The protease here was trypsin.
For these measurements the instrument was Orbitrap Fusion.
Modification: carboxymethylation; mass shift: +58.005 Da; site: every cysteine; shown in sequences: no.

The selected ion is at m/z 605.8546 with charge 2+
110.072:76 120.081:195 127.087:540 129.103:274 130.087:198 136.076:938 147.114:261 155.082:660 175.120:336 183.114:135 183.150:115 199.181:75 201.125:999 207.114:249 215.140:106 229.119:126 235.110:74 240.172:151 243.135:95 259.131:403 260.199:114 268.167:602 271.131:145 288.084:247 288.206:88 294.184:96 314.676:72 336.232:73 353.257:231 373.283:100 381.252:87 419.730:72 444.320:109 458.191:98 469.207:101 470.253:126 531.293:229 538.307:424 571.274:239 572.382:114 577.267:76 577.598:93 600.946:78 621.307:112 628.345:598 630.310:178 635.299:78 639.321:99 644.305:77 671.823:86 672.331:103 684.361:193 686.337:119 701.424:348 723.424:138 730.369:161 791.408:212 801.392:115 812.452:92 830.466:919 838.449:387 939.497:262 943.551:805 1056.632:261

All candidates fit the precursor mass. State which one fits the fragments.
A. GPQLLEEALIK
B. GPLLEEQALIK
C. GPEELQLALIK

Best fit: B

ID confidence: 0.99
Fragment matches: 830.466 [y7] | 943.551 [y8] | 155.082 [b2] | 268.167 [b3] | 127.087 [a2] | 701.424 [y6] | 129.103 [y1-H2O] | 1056.632 [y9] | 147.114 [y1] | 353.257 [a4] | 130.087 [y1-NH3] | 240.172 [a3] | 260.199 [y2] | 572.382 [y5] | 444.320 [y4] | 373.283 [y3] | 458.191 [internal-EEQA] | 812.452 [y7-H2O] | 381.252 [b4]